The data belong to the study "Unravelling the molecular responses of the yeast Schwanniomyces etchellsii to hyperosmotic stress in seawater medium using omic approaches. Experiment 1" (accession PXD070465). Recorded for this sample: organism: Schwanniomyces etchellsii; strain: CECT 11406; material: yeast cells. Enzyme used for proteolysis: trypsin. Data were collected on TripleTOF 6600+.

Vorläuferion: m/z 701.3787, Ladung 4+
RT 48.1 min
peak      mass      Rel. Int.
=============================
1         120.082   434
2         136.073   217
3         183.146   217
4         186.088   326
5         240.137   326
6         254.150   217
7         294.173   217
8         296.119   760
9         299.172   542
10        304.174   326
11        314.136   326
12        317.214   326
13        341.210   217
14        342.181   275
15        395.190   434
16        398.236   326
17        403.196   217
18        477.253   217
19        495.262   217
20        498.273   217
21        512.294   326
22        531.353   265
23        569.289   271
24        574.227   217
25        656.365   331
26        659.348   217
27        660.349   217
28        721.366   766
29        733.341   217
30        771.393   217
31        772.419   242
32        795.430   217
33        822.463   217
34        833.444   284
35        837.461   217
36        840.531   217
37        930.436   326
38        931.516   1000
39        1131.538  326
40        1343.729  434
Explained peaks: 477.25 is y4, 721.37 is y6, 931.52 is y8, 1343.73 is y12, 186.09 is b2, 299.17 is b3, 398.24 is b4, 659.35 is b6, 495.26 is b5-NH3, 314.14 is int(PDT), 403.20 is int(GFPT), 120.08 is imm(F)
Possible peptides:
  NALVNFITAGFPTIPDTVPIMLAMQK - 0.90
Matched intensity: 39%; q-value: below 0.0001; Measured neutral mass: 2801.486 Da; Order not shown by the fragments: N1-A2, N5-F6, I7-I14, P15-V18, P19-I20, M21-L22, A23-K26